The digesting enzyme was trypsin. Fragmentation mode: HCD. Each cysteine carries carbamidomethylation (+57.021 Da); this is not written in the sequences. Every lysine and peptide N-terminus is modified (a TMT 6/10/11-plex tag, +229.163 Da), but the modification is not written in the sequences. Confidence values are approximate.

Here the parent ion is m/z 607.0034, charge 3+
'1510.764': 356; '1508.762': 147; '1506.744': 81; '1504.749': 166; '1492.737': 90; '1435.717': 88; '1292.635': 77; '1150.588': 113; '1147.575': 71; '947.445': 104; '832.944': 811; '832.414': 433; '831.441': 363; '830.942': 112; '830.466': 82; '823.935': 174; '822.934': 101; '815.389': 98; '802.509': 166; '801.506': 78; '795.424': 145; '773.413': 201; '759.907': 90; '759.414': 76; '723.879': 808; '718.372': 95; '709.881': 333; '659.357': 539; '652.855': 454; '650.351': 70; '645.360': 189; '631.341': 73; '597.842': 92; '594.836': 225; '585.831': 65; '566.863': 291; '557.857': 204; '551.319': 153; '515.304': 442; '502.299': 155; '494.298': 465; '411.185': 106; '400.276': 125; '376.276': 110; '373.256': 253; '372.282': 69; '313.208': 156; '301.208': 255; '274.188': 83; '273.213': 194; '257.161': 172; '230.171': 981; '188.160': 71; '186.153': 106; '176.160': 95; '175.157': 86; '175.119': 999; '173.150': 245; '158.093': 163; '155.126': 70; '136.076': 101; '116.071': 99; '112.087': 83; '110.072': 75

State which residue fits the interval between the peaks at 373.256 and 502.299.
Gap: 129.043 | Match: glutamate (E) | Residue mass: 129.043

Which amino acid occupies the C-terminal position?
Arginine (R).

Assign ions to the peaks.
175.119 y1 +R, 274.188 y2 +V, 373.256 y3 +V, 502.299 y4 +E, 631.341 y5 +E, 718.372 y6 +S, 832.414 y7 +N, 947.445 y8 +D, 652.855 y9++ +K, 759.907 y11++ +VD, 301.208 b1 +A, 400.276 b2 +V, 515.304 b3 +D, 494.298 b5++ +KD, 551.319 b6++ +N, 594.836 b7++ +S, 659.357 b8++ +E, 723.879 b9++ +E, 773.413 b10++ +V, 158.093 y1-NH3, 257.161 y2-NH3, 815.389 y7-NH3, 585.831 b7-H2O++, 650.351 b8-H2O++, 273.213 a1, 372.282 a2, 112.087 imm. R-NH3, 230.171 cleaved tag

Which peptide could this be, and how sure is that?
  AVDKDNSEEVVR (0.99)

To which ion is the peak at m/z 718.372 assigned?
The ion y6 gives the peak at m/z 718.372; it corresponds to the last 6 residues (SEEVVR), charge 1+.